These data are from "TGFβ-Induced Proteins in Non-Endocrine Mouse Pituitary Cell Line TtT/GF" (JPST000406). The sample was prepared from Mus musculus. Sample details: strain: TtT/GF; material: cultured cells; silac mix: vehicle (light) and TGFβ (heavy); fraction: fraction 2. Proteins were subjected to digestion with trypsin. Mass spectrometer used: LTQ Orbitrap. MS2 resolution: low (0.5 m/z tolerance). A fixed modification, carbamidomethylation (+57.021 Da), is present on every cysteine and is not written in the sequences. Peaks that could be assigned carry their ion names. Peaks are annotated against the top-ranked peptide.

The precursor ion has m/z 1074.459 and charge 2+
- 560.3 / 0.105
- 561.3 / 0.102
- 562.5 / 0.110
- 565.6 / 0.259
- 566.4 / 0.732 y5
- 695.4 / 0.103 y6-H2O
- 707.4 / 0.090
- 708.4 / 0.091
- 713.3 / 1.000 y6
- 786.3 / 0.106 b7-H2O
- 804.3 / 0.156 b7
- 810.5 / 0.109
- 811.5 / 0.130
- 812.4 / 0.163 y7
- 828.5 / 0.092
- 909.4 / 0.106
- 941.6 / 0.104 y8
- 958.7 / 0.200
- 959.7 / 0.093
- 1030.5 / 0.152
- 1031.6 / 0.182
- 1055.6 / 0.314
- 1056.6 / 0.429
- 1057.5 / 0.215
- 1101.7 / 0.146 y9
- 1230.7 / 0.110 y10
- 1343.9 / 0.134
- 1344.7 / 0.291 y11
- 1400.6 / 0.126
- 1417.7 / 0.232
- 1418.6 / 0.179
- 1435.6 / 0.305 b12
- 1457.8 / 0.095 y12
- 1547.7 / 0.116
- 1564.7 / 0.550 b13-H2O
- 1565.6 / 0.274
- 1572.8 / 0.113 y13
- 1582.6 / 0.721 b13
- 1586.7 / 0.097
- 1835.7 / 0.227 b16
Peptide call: GTQCEDINECEVFPGVCK[+6.0201]
Estimated confidence: confident
Not ruled out: none found
Modified residues: a heavy SILAC label on K18 | Calculated mass: 2146.9065 Da | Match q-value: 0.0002 | Organism: Mus musculus | Residues whose order the peaks leave open: G1-E5, P14-V16, C17-K18